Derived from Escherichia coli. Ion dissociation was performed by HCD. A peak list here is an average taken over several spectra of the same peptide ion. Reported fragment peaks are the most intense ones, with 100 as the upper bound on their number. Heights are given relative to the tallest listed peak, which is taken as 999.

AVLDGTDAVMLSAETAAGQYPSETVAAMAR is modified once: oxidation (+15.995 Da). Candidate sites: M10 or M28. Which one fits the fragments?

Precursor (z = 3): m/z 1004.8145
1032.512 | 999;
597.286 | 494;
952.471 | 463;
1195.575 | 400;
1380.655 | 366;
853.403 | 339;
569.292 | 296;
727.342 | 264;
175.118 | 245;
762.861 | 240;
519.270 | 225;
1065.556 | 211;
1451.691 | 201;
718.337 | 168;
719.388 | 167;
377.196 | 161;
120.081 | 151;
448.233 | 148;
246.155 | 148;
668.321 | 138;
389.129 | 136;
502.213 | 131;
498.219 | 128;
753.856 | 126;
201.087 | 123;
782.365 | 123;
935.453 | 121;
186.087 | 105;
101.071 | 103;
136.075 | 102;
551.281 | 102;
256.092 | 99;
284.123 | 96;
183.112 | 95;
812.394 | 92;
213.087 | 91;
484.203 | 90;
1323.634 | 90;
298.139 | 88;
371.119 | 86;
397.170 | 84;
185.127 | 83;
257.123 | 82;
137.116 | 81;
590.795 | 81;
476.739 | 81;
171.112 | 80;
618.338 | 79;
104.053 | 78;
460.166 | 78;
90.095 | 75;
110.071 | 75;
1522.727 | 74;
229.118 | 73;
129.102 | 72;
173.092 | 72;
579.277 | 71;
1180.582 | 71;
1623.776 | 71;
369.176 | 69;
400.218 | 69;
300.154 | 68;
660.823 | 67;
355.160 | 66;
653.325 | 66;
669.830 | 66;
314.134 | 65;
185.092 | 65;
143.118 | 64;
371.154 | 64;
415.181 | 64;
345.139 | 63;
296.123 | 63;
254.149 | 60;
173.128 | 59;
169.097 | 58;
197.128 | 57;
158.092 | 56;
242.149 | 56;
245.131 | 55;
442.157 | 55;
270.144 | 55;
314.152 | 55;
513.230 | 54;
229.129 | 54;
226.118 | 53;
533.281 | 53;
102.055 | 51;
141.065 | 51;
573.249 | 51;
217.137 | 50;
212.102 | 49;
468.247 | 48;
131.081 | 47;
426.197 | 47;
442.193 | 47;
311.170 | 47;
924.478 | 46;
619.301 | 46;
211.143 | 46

The peptide is AVLDGTDAVM(+15.99)LSAETAAGQYPSETVAAMAR; the site is M10. Ion(s) y10 at 1032.512, y11 at 1195.575 and y13 at 1380.655: match for M10, no match for M28.

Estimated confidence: very high, 99%
Peak annotations:
| m/z | ion |
|---|---|
| 175.12 | y1 |
| 246.16 | y2 |
| 377.20 | y3 |
| 448.23 | y4 |
| 519.27 | y5 |
| 618.34 | y6 |
| 719.39 | y7 |
| 935.45 | y9 |
| 1032.51 | y10 |
| 1195.58 | y11 |
| 1323.63 | y12 |
| 1380.66 | y13 |
| 1451.69 | y14 |
| 1522.73 | y15 |
| 1623.78 | y16 |
| 812.39 | y16^2+ |
| 171.11 | b2 |
| 158.09 | y1-NH3 |
| 229.13 | y2-NH3 |
| 143.12 | a2 |
| 242.15 | VAA internal |
| 257.12 | AGQ internal |
| 296.12 | PSE-H2O internal |
| 314.13 | PSE internal |
| 345.14 | GTDA internal |
| 389.13 | DGTD internal |
| 415.18 | PSET internal |
| 101.07 | Imm-Q |
| 102.06 | Imm-E |
| 104.05 | Imm-M |
| 136.08 | Imm-Y |